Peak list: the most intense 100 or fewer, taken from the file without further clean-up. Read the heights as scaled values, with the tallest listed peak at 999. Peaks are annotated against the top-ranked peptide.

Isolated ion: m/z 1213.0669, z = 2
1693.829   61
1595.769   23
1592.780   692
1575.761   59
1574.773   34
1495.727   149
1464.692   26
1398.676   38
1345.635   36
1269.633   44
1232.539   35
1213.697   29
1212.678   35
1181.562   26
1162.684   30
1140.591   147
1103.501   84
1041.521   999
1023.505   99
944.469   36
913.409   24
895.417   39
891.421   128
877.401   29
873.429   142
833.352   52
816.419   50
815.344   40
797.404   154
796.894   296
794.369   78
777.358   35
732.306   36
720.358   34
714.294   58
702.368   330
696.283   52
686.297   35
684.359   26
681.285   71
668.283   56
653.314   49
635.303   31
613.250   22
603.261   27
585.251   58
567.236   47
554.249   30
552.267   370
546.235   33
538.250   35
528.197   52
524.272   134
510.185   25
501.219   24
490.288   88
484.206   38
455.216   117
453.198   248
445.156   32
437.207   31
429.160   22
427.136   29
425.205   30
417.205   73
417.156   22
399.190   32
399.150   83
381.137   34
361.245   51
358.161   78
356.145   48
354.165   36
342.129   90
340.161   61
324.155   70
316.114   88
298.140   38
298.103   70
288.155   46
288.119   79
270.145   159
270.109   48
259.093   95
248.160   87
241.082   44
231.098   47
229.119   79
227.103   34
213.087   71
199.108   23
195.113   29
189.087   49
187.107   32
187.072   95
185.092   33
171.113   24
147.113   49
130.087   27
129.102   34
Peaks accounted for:
| m/z | ion |
|---|---|
| 147.113 | y1+ |
| 248.160 | y2+ |
| 361.245 | y3+ |
| 490.288 | y4+ |
| 702.368 | y6+ |
| 873.429 | y8+ |
| 944.469 | y9+ |
| 1041.521 | y10+ |
| 1140.591 | y11+ |
| 1269.633 | y12+ |
| 1398.676 | y13+ |
| 1495.727 | y14+ |
| 1592.780 | y15+ |
| 796.894 | y15++ |
| 1693.829 | y16+ |
| 189.087 | b2+ |
| 288.155 | b3+ |
| 603.261 | b6+ |
| 732.306 | b7+ |
| 833.352 | b8+ |
| 129.102 | y1-H2O+ |
| 130.087 | y1-NH3+ |
| 684.359 | y6-H2O+ |
| 1023.505 | y10-H2O+ |
| 1574.773 | y15-H2O+ |
| 1575.761 | y15-NH3+ |
| 270.145 | b3-H2O+ |
| 399.190 | b4-H2O+ |
| 585.251 | b6-H2O+ |
| 714.294 | b7-H2O+ |
| 815.344 | b8-H2O+ |
| 171.113 | int(TP-CO) |
| 185.092 | int(PD-CO) |
| 187.072 | int(EG) |
| 187.107 | int(SV) |
| 195.113 | int(PP) |
| 199.108 | int(TP) |
| 213.087 | int(PD) |
| 227.103 | int(PE) |
| 229.119 | int(VE) |
| 231.098 | int(ET) |
| 241.082 | int(EE-H2O) |
| 259.093 | int(EE) |
| 270.109 | int(GET-H2O) |
| 288.119 | int(GET) |
| 298.103 | int(EEG-H2O) |
| 316.114 | int(EEG) |
| 324.155 | int(PPE) |
| 340.161 | int(PAGN) |
| 342.129 | int(PDE) |
| 356.145 | int(PEE) |
| 358.161 | int(VEE) |
| 425.205 | int(ETPP) |
| 445.156 | int(EEGE) |
| 453.198 | int(PPEE) |
| 455.216 | int(PEEV) |
| 552.267 | int(PPEEV) |
Best match: TSVEEGETPPEEVPAGNPDELTK
How sure: firm, 99%
Formula: C102H161N25O43; Monoisotopic mass: 2424.1180 Da; Precursor error: +0.5 ppm; Bonds covered: 17 of 22; Residues whose order the peaks leave open: T1-S2, E4-G6, G16-N17, P18-D19

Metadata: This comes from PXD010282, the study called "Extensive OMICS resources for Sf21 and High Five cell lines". Organisms in this study: Spodoptera frugiperda and Trichoplusia ni. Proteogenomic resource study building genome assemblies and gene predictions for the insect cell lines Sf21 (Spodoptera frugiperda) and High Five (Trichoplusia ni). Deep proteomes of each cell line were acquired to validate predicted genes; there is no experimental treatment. Experimental condition: strain: Sf21; material: cells; extract: tryptic peptides, high pH reversed-phase prefractionated; method: MaxQuant Andromeda peak list, HCD FTMS. Enzyme used for proteolysis: trypsin. Where isotope peaks gave a fragment's charge, it was converted to its singly charged m/z.